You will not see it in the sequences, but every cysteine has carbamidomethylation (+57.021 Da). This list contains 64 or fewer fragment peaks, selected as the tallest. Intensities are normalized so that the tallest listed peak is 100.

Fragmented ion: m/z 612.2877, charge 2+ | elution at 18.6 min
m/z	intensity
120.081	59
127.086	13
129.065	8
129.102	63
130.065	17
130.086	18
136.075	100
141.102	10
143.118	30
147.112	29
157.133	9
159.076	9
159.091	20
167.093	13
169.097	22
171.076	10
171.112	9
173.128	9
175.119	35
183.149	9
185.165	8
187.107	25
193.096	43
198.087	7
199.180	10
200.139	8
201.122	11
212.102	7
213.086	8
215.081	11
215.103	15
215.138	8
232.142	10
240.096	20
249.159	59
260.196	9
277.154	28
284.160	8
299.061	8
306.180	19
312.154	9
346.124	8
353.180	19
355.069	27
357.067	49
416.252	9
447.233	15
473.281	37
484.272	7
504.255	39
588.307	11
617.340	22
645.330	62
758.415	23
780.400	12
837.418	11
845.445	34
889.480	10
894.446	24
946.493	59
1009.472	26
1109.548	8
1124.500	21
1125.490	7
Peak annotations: y1 +K = 147.112; y4 +GGW = 447.233; y5 +G = 504.255; y6 +I = 617.340; y7 +Y = 780.400; y8 +G = 837.418; y9 +G = 894.446; y10 +D = 1009.472; y11 +D = 1124.500; b2 +VD = 215.103; y1-H2O = 129.102; y1-NH3 = 130.086; a2 = 187.107; imm. Y = 136.075; imm. W = 159.091
Interpretation: VDDGGYIGGGWK [confident]
Mods: none
Molecular formula: C55H78N14O18
Calculated monoisotopic mass: 1222.5619 Da
Mass error: -0.8 ppm
Explained intensity: 32%
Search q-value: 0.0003
Neutral mass: 1222.561 Da
Residues the ladder does not order: G9-W11

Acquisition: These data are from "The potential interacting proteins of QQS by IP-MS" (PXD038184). In terms of species, the sample is from Arabidopsis thaliana. Conditions of this sample: material: anthers; time: flower stage 12-15; extract: immunoprecipitate. The sample was digested using trypsin. Peptides were fragmented with HCD and the spectra were recorded on LTQ.